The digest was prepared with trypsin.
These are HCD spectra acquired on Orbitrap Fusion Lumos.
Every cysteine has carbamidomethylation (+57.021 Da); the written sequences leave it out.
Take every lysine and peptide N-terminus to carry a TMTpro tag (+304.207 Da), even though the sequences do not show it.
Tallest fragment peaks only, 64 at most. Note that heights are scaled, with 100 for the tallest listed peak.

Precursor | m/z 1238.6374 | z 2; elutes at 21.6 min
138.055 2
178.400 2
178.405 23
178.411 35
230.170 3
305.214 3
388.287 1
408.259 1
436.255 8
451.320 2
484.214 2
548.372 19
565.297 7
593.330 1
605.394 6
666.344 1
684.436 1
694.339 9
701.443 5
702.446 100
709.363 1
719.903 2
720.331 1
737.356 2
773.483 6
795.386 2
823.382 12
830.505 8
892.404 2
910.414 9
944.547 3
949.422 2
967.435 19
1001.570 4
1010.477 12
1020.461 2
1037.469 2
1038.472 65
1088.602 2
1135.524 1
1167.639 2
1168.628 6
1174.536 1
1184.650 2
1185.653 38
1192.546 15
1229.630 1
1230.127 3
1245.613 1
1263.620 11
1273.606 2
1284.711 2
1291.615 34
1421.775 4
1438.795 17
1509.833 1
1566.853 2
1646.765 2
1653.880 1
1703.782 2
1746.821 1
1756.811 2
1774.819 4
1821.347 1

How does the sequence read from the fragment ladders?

A precursor at m/z 1238.6374 with charge 2+ means a neutral mass of 2475.260 Da.

y series, read from the C-terminus, beginning at water plus a proton (19.018):
y1 451.320: +432.302 = K(+304.21)
y2 548.372: +97.052 = P
y3 605.394: +57.022 = G
y4 702.446: +97.052 = P
y5 773.483: +71.037 = A
y6 830.505: +57.022 = G
y7 944.547: +114.042 = N
y8 1001.570: +57.023 = G
y9 1088.602: +87.032 = S
y10 1185.653: +97.051 = P
y11 1284.711: +99.058 = V
y13 1438.795: +154.084 = a gap, perhaps G + P
y14 1509.833: +71.038 = A
y15 1566.853: +57.020 = G
y16 1653.880: +87.027 = S
Difference between MH+ and the last y ion: 822.39 = residues left unassigned

From a start of one proton (1.007), the b ions read from the N-terminal end:
b1 436.255: +435.248 = M with the terminal +304.21
b2 565.297: +129.042 = E
b3 694.339: +129.042 = E
b4 823.382: +129.043 = E
b5 910.414: +87.032 = S
b6 967.435: +57.021 = G
b7 1038.472: +71.037 = A
b8 1135.524: +97.052 = P
b9 1192.546: +57.022 = G
b10 1291.615: +99.069 = V
b? 1646.765: +355.150 = residues left unassigned
b? 1703.782: +57.017 = G
b? 1774.819: +71.037 = A

matched_peptide = MEEESGAPGVPSGNGAPGPK; calculated_mass = 2475.256 Da.

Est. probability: 0.99
Assignments: 451.320 (y1), 548.372 (y2), 605.394 (y3), 702.446 (y4), 773.483 (y5), 830.505 (y6), 944.547 (y7), 1001.570 (y8), 1088.602 (y9), 1185.653 (y10), 593.330 (y10 2+), 1284.711 (y11), 1438.795 (y13), 719.903 (y13 2+), 1509.833 (y14), 1566.853 (y15), 1653.880 (y16), 436.255 (b1), 565.297 (b2), 694.339 (b3), 823.382 (b4), 910.414 (b5), 967.435 (b6), 1038.472 (b7), 1135.524 (b8), 1192.546 (b9), 1291.615 (b10), 1646.765 (b14), 1703.782 (b15), 1774.819 (b16), 684.436 (y4-H2O), 1167.639 (y10-H2O), 1168.628 (y10-NH3), 1421.775 (y13-NH3), 892.404 (b5-H2O), 949.422 (b6-H2O), 1020.461 (b7-H2O), 1174.536 (b9-H2O), 1273.606 (b10-H2O), 1756.811 (b16-H2O), 408.259 (a1), 666.344 (a3), 795.386 (a4), 1010.477 (a7), 1263.620 (a10), 1746.821 (a16), 1229.630 (p-H2O 2+), 1230.127 (p-NH3 2+), 484.214 (internal PSGNGA), 305.214 (tag ion)